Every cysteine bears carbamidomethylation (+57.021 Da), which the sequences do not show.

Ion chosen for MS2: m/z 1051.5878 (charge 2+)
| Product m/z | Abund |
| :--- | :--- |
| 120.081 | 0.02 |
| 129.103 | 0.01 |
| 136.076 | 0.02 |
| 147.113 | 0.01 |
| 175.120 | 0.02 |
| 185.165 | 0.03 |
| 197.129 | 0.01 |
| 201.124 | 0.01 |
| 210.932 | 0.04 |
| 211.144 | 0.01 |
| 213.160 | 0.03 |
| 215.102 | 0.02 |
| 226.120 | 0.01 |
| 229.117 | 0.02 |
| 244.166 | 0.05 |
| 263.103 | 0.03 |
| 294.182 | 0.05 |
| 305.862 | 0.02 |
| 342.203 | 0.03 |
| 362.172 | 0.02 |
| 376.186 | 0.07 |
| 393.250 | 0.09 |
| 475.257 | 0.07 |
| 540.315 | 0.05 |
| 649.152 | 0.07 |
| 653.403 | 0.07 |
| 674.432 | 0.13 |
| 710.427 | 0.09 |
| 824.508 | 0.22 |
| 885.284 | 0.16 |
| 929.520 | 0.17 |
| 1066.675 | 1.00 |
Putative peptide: VLFDVEFADPPVVFLGIPK
Match confidence: 0.90
PTMs: none
Elemental formula: C104H156N20O26
Error: +5.3 ppm
Source protein: Micronemal protein 15 (MIC15, Q1PA41)
Protein's organism: Toxoplasma gondii
Measured neutral mass: 2101.161 Da
Identified fragments: 1066.675 [y10], 674.432 [y6], 393.250 [internal PPVV], 653.403 [internal PPVVFL], 376.186 [internal LFD], 475.257 [b4], 244.166 [y2], 294.182 [internal PPV], 540.315 [internal PPVVF], 185.165 [a2], 213.160 [b2], 263.103 [internal FD], 362.172 [internal FDV], 120.081 [immonium F], 215.102 [internal DV], 229.117 [internal VE], 211.144 [internal IP], 129.103 [y1-H2O], 197.129 [internal PV], 201.124 [internal VE-CO], 147.113 [y1]

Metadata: Species in the dataset: Homo sapiens and Toxoplasma gondii RH. Sample conditions: strain: RH AP2XII-1 mAID / AP2XI-2 mAID; material: infected human foreskin fibroblast cells; genotype: AP2XII-1 and AP2XI-2 conditional double knockdown (auxin-inducible degron); treatment: indole-3-acetic acid (AP2 depletion); time: 48 h; medium: DMEM with 10% fetal bovine serum. Proteins were cut into peptides with trypsin. Which instrument? Q Exactive HF.